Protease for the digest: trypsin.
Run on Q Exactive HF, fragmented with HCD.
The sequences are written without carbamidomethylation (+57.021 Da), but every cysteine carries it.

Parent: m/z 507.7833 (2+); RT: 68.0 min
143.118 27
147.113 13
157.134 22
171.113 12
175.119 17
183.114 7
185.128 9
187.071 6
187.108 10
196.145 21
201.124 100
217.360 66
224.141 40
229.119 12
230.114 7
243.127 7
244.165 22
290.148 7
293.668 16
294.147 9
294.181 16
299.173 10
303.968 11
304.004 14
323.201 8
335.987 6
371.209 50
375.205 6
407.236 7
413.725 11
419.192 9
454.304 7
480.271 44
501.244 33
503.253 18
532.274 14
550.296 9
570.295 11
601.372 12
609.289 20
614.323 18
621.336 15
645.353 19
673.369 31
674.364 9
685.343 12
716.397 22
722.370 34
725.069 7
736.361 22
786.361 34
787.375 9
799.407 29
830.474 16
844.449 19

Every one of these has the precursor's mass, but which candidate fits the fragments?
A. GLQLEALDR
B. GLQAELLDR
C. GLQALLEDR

C: GLQALLEDR. How many b and y ions does each candidate match? 6 for A, 7 for B and 9 for C.

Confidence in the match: almost certain
Annotation: y1 +R (175.12); y2 +D (290.15); y3 +E (419.19); y4 +L (532.27); y5 +L (645.35); y6 +A (716.40); y7 +Q (844.45); b2 +GL (171.11); b3 +Q (299.17); y7-H2O^2+ (413.73); a2 (143.12)